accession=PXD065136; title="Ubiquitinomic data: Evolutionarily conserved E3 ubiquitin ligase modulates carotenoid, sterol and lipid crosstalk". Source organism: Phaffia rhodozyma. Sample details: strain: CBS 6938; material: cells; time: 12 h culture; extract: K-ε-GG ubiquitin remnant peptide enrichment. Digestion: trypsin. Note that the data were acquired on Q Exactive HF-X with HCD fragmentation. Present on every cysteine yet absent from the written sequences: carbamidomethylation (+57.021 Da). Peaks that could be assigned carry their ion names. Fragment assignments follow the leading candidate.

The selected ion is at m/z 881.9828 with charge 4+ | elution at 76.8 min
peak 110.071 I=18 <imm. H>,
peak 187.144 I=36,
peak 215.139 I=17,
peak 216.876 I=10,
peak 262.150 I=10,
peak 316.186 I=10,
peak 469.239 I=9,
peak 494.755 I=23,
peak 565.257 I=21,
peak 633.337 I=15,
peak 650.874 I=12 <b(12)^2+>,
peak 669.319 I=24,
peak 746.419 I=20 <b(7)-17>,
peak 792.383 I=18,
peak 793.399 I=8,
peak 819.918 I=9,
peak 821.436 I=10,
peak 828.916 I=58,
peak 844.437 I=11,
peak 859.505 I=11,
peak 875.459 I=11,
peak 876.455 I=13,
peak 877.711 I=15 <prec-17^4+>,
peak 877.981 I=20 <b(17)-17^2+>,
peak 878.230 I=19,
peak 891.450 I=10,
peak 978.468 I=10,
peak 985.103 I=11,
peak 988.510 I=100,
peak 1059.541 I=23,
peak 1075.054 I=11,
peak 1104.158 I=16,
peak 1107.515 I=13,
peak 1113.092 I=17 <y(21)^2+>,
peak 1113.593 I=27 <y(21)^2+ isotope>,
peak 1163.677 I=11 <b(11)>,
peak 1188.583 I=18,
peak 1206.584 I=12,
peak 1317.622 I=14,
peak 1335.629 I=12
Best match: TRPPIPTSSILHPSISSLPNHNASNAHVLTPLR
Match probability: 60%